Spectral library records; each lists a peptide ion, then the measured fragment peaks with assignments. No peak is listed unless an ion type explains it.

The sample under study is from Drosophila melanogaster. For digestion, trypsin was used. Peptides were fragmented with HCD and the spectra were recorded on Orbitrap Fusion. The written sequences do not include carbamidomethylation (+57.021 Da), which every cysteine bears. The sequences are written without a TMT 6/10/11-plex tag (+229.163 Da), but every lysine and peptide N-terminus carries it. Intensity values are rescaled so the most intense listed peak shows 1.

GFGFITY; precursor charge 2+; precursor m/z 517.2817
<pre>
120.081,0.20 [F immonium]
136.076,0.28 [Y immonium]
182.081,0.46 [y1]
230.170,0.13 [intact tag]
265.117,0.05 [y2-H2O]
283.128,0.20 [y2]
287.191,0.11 [b1]
406.266,0.07 [a2]
434.260,0.12 [b2]
463.286,0.09 [a3]
491.281,0.62 [b3]
610.354,1.00 [a4]
638.350,0.85 [b4]
723.438,0.14 [a5]
751.433,0.14 [b5]
</pre>
Posterior probability: 0.99